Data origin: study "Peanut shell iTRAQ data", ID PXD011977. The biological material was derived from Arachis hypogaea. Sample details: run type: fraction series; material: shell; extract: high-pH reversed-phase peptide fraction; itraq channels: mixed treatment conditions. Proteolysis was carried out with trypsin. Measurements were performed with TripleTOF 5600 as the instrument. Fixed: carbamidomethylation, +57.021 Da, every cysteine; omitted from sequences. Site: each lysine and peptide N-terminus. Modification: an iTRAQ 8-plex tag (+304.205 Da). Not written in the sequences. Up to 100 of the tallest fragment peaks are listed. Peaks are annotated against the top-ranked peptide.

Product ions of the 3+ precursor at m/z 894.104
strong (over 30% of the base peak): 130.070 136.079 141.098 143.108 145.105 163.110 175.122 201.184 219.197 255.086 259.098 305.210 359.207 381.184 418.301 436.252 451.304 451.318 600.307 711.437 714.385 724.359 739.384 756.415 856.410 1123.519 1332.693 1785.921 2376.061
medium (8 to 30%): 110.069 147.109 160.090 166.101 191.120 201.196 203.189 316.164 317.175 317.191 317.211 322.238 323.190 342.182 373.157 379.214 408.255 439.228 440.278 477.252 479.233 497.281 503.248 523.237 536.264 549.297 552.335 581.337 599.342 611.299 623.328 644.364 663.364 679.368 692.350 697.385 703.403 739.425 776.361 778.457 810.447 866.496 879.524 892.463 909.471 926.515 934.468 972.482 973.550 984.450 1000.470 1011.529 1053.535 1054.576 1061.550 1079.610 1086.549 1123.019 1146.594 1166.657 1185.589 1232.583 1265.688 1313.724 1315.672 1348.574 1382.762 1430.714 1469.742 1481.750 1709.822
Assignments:
359.207: y3+
756.415: y7+
926.515: y9+
1146.594: y11+
1332.693: y12+
724.359: y13++
1709.822: y15+
1123.019: y20++
436.252: b1+
342.182: y3-NH3+
739.384: y7-NH3+
1315.672: y12-NH3+
408.255: a1+
1123.519: y20++ isotope
Possible sequences:
1. MYGSLDFDDWGYGIPSGRPSR	highly likely
Chemical formula: C113[13C]7H174N31[15N]O36S
Theoretical neutral mass: 2679.2694 Da
Intensity explained: 18%